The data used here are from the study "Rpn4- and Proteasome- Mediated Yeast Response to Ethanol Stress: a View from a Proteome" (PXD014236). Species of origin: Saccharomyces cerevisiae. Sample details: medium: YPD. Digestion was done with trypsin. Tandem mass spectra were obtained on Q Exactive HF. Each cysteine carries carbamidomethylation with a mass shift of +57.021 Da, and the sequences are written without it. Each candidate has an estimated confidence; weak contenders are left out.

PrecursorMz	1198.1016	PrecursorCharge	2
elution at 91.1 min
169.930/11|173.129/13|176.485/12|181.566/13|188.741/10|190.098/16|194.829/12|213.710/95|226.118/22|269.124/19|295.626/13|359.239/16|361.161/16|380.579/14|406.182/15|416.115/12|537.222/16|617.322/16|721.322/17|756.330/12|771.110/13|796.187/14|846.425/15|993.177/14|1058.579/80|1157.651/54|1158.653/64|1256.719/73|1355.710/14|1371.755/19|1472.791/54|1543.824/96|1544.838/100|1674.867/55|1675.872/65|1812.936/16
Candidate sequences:
1. SLDPNGHMATDVVGTALVEELAR - very likely
Monoisotopic mass: 2394.1849 Da | Mass error: +1.6 ppm | Share of listed intensity explained: 69% | Bond coverage: 9 of 22 | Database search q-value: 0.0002 | Protein's organism: Saccharomyces cerevisiae | Measured neutral mass: 2394.189 Da | Termini: one end was not made by the enzyme | Order not shown by the fragments: S1-H7, G14-V18, L21-R23
Peak assignments: {"a2": 173.129, "internal-PNG": 269.124, "y3": 359.239, "internal-PNGH": 406.182, "internal-PNGHM": 537.222, "y5": 617.322, "b7": 721.322, "y10": 1058.579, "y11": 1157.651, "y11 iso1": 1158.653, "y12": 1256.719, "y13": 1371.755, "y14": 1472.791, "y15": 1543.824, "y15 iso1": 1544.838, "y16": 1674.867, "y16 iso1": 1675.872}